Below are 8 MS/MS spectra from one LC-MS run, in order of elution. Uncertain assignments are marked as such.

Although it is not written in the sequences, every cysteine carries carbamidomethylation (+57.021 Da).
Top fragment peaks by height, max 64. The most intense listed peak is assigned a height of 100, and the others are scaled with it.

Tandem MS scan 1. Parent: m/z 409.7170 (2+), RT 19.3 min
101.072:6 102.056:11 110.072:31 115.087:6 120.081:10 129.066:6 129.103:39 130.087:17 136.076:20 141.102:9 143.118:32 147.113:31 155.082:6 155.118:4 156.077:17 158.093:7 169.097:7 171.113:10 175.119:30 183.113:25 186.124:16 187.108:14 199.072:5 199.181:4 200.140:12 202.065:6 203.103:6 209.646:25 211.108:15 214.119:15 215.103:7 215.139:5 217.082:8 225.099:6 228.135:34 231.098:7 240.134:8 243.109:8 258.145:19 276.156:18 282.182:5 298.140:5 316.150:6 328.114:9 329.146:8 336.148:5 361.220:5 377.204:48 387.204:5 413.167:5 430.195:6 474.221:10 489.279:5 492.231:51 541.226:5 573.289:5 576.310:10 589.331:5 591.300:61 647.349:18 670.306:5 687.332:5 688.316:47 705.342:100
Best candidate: INVDTEK [0.98]
Mods: none
Elemental formula: C34H59N9O14
Calculated mass: 817.4181 Da
Neutral mass: 817.419 Da
What each peak is: imm. E = 102.056 | y(1)-H2O = 129.103 | y(1)-NH3 = 130.087 | y(1) = 147.113 | internal NV-CO = 186.124 | internal VD-CO = 187.108 | internal DT-H2O = 199.072 | a(2) = 200.140 | internal TE-CO = 203.103 | b(2)-NH3 = 211.108 | internal NV = 214.119 | internal VD = 215.103 | internal DT = 217.082 | b(2) = 228.135 | internal TE = 231.098 | y(2)-H2O = 258.145 | y(2) = 276.156 | internal VDT-H2O = 298.140 | internal VDT = 316.150 | internal NVD = 329.146 | y(3) = 377.204 | internal NVDT = 430.195 | y(4)-H2O = 474.221 | y(4) = 492.231 | y(5)-H2O = 573.289 | y(5) = 591.300 | y(6)-H2O = 687.332 | y(6)-NH3 = 688.316 | y(6) = 705.342

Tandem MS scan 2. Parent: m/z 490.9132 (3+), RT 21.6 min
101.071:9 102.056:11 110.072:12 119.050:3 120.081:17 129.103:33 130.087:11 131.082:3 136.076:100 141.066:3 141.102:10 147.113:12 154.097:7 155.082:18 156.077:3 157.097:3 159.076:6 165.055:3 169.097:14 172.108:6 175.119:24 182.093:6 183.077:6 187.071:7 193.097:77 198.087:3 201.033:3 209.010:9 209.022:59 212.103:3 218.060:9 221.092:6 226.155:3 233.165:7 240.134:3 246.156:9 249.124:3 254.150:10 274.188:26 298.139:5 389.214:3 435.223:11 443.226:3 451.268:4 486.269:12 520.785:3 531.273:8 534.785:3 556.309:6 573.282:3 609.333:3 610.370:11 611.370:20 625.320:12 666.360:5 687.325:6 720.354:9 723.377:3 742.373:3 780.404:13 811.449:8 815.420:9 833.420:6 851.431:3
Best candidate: KGQEIADENPDVR [0.90]
Mods: none
Elemental formula: C60H99N19O24
Calculated mass: 1469.7110 Da
Neutral mass: 1469.718 Da
What each peak is: imm. Q = 101.071 | imm. E = 102.056 | b(2)-NH3 = 169.097 | y(1) = 175.119 | y(2) = 274.188 | y(3) = 389.214 | b(4) = 443.226 | y(4) = 486.269 | b(5) = 556.309 | b(6)-H2O = 609.333 | b(7) = 742.373

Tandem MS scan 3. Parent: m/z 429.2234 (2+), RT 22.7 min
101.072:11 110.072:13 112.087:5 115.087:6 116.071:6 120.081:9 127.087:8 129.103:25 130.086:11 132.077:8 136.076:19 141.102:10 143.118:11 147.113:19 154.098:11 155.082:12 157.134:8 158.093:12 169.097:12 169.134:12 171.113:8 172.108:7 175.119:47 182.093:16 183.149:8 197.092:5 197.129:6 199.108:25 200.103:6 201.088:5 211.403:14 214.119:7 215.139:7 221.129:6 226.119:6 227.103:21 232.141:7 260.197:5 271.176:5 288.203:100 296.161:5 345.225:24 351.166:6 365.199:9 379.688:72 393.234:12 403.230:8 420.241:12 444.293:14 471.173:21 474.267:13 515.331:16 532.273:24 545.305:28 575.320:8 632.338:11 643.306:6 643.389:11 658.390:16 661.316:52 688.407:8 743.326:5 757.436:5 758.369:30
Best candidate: VPEEDLR [0.99]
Mods: none
Elemental formula: C36H60N10O14
Calculated mass: 856.4290 Da
Neutral mass: 856.432 Da
What each peak is: imm. R-NH3 = 112.087 | y(1)-NH3 = 158.093 | a(2) = 169.134 | y(1) = 175.119 | b(2) = 197.129 | y(2)-NH3 = 271.176 | y(2) = 288.203 | y(6)++ = 379.688 | y(3) = 403.230 | internal PEED = 471.173 | y(4) = 532.273 | y(5)-H2O = 643.306 | y(5) = 661.316 | y(6) = 758.369

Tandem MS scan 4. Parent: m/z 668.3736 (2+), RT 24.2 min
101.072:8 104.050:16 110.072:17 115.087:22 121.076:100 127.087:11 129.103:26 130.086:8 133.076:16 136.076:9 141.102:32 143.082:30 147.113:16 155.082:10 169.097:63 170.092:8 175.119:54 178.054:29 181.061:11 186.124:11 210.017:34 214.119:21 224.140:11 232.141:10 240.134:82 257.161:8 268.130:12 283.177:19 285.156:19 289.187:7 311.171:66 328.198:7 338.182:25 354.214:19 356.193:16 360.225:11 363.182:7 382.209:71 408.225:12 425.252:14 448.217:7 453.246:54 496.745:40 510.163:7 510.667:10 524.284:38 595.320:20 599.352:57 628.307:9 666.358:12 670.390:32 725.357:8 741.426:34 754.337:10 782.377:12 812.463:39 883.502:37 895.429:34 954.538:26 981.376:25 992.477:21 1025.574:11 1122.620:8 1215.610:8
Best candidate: LGNPAQPNRRGR [0.30]
Neutral mass: 1334.733 Da
What each peak is: imm. Q = 101.072 | y(1) = 175.119 | y(2) = 232.141 | a(3) = 257.161 | b(3)-NH3 = 268.130 | b(3) = 285.156 | a(4) = 354.214 | b(4) = 382.209 | a(5) = 425.252 | b(5) = 453.246 | y(7) = 883.502 | y(8) = 954.538

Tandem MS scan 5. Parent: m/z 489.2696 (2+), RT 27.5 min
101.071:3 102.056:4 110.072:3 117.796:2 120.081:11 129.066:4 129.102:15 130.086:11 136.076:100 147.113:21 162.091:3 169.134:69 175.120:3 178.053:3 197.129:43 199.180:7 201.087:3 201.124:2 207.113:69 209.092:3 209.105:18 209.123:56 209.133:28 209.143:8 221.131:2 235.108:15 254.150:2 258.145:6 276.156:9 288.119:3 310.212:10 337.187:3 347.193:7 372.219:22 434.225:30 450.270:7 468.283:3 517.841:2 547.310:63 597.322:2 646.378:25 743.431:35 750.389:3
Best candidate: no peptide assigned
Neutral mass: 976.525 Da

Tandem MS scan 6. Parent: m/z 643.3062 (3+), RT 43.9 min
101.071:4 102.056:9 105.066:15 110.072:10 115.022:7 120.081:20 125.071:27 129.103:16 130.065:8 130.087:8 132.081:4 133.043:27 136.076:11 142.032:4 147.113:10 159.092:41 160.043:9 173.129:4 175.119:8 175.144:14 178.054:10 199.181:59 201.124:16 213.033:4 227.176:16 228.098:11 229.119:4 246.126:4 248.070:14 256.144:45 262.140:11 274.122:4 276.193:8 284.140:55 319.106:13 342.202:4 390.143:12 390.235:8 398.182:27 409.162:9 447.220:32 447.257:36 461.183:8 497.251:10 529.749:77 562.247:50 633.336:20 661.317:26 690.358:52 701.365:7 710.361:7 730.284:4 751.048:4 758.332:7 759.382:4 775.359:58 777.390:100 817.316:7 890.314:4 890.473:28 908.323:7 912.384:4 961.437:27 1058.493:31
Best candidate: not identified
Neutral mass: 1926.897 Da

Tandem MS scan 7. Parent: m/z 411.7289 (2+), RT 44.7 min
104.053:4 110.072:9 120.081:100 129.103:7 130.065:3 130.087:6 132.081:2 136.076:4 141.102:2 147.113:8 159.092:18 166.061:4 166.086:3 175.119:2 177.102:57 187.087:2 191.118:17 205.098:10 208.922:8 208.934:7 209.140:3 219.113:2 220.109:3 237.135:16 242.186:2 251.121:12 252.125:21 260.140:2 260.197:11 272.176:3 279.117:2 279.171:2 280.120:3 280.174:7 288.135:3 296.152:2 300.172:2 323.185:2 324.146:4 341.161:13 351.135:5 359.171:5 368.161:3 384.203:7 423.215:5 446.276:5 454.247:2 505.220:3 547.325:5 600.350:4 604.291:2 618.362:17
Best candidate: GFATWLK [0.90]
Mods: none
Elemental formula: C41H59N9O9
Calculated mass: 821.4436 Da
Neutral mass: 821.443 Da
What each peak is: imm. F = 120.081 | y(1)-H2O = 129.103 | y(1)-NH3 = 130.087 | y(1) = 147.113 | imm. W = 159.092 | a(2) = 177.102 | b(2)-H2O = 187.087 | internal FA-CO = 191.118 | b(2) = 205.098 | internal FA = 219.113 | y(2)-H2O = 242.186 | internal TW-CO = 260.140 | y(2) = 260.197 | internal WL-CO = 272.176 | internal TW = 288.135 | internal WL = 300.172 | b(4)-H2O = 359.171 | y(3) = 446.276 | y(4) = 547.325 | y(5)-H2O = 600.350 | y(5) = 618.362

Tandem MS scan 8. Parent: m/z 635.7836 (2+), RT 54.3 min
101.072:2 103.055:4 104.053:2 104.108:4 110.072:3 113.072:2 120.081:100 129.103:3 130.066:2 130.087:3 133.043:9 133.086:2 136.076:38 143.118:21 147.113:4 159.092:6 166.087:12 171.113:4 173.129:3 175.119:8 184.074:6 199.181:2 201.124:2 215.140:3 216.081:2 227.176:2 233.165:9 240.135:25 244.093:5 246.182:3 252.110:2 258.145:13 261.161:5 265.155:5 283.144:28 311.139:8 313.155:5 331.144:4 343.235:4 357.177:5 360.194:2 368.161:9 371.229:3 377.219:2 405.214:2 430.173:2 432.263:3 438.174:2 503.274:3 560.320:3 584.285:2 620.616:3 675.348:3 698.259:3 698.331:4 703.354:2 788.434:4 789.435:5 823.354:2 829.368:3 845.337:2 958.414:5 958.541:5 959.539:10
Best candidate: none found
Neutral mass: 1269.553 Da
Some peaks fit a peptide that may have been co-isolated: FYGIIDQWVK, charge 2, m/z 634.84; its peaks: y(1) = 147.113 | y(2) = 246.182 | b(2) = 311.139 | b(3) = 368.161 | y(3) = 432.263 | y(4) = 560.320 | y(5) = 675.348 | y(6) = 788.434 | y(8) = 958.541

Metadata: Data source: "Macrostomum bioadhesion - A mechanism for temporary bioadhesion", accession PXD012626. The sample is from Macrostomum lignano. Footprint, tail tissue or PNA pull-down proteins reduced (DTT), alkylated (iodoacetamide), digested with trypsin, chymotrypsin, V8, LysC or LysN, ZipTip C18 cleanup; nano-HPLC C18 column coupled to Q Exactive. Proteolysis was carried out with trypsin. Instrument: Q Exactive, HCD.